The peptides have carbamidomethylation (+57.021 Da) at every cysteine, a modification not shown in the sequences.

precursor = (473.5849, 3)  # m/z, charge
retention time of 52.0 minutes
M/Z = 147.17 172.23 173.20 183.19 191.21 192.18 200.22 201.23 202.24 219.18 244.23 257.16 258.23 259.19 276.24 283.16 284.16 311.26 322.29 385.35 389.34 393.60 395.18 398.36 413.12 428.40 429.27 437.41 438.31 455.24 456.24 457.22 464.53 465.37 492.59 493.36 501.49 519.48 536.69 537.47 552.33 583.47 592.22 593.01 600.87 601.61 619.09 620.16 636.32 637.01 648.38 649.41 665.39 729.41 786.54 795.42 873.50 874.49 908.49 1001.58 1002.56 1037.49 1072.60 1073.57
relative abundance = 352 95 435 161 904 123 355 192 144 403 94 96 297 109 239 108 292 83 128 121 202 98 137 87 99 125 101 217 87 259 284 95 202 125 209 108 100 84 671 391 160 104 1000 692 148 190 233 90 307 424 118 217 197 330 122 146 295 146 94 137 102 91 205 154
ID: FAQAQSHIFIEK (99%)
Monoisotopic mass: 1417.7354 Da | Error: -1.8 ppm | Share of listed intensity explained: 40% | Backbone bonds with an ion: 10 of 11 | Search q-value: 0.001 | Observed mass: 1417.733 Da | Specificity: one end was not made by the enzyme | Order taken from the database: I8-F9
Peak assignments:
ion	m/z
y1	147.17
a2	191.21
b2	219.18
y2-H2O	258.23
y2	276.24
y3	389.34
y7^2+	437.41
y8^2+	501.49
y9^2+	536.69
y10^2+	600.87
y11^2+	636.32
b11^2+	637.01
y5	649.41
y6	786.54
y7	873.50
y7 M+1	874.49
y8	1001.58
y8 M+1	1002.56
y9	1072.60
y9 M+1	1073.57

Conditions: The sample: material: plasma extracellular vesicles. The protein sample was treated with trypsin for digestion. Fragmentation by HCD; spectra measured on Orbitrap Fusion Lumos. Fragment m/z values are accurate only to about 0.5.